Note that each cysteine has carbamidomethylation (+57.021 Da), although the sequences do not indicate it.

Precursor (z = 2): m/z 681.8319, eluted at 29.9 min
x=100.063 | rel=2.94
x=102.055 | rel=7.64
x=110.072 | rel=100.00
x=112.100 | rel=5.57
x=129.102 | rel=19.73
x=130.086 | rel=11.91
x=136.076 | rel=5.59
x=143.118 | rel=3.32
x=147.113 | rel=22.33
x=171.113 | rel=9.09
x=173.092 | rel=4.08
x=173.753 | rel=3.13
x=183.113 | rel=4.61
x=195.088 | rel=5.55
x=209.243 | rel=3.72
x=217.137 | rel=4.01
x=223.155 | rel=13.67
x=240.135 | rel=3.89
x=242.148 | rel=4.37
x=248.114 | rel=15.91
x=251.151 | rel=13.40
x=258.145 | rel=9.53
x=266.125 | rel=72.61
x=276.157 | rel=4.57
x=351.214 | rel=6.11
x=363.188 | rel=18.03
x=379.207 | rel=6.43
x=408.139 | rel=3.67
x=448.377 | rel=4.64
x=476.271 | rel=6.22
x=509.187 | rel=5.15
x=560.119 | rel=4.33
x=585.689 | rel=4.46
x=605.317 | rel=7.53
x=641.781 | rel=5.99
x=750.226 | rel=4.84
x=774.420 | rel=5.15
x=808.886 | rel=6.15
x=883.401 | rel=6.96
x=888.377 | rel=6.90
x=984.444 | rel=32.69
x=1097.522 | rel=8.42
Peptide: AGHLTYDELSEK
Assignment confidence: 0.99
Modified residues: none
Monoisotopic mass: 1361.6463 Da
Precursor error: +2.2 ppm
Matched intensity: 82%
Precursor neutral mass: 1361.649 Da
Labelled peaks:
x=100.063 | rel=2.94 | id=?
x=102.055 | rel=7.64 | id=imm. E
x=110.072 | rel=100.00 | id=imm. H
x=112.100 | rel=5.57 | id=?
x=129.102 | rel=19.73 | id=y1-H2O
x=130.086 | rel=11.91 | id=y1-NH3
x=136.076 | rel=5.59 | id=imm. Y
x=143.118 | rel=3.32 | id=?
x=147.113 | rel=22.33 | id=y1
x=171.113 | rel=9.09 | id=?
x=173.092 | rel=4.08 | id=?
x=173.753 | rel=3.13 | id=?
x=183.113 | rel=4.61 | id=?
x=195.088 | rel=5.55 | id=internal GH
x=209.243 | rel=3.72 | id=?
x=217.137 | rel=4.01 | id=?
x=223.155 | rel=13.67 | id=internal HL-CO
x=240.135 | rel=3.89 | id=?
x=242.148 | rel=4.37 | id=?
x=248.114 | rel=15.91 | id=b3-H2O
x=251.151 | rel=13.40 | id=internal HL
x=258.145 | rel=9.53 | id=y2-H2O
x=266.125 | rel=72.61 | id=b3
x=276.157 | rel=4.57 | id=y2
x=351.214 | rel=6.11 | id=a4
x=363.188 | rel=18.03 | id=y3
x=379.207 | rel=6.43 | id=b4
x=408.139 | rel=3.67 | id=internal YDE
x=448.377 | rel=4.64 | id=?
x=476.271 | rel=6.22 | id=y4
x=509.187 | rel=5.15 | id=internal TYDE
x=560.119 | rel=4.33 | id=?
x=585.689 | rel=4.46 | id=?
x=605.317 | rel=7.53 | id=y5
x=641.781 | rel=5.99 | id=?
x=750.226 | rel=4.84 | id=?
x=774.420 | rel=5.15 | id=?
x=808.886 | rel=6.15 | id=?
x=883.401 | rel=6.96 | id=y7
x=888.377 | rel=6.90 | id=?
x=984.444 | rel=32.69 | id=y8
x=1097.522 | rel=8.42 | id=y9

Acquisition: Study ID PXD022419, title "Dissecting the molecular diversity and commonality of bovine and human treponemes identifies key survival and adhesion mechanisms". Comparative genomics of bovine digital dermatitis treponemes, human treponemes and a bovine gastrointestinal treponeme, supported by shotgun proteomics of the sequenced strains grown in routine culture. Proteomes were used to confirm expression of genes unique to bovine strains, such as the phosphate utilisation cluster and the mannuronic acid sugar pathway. Sample conditions: organism: Treponema pedis; material: cell pellet. The protein sample was treated with trypsin for digestion. Instrument: Q Exactive.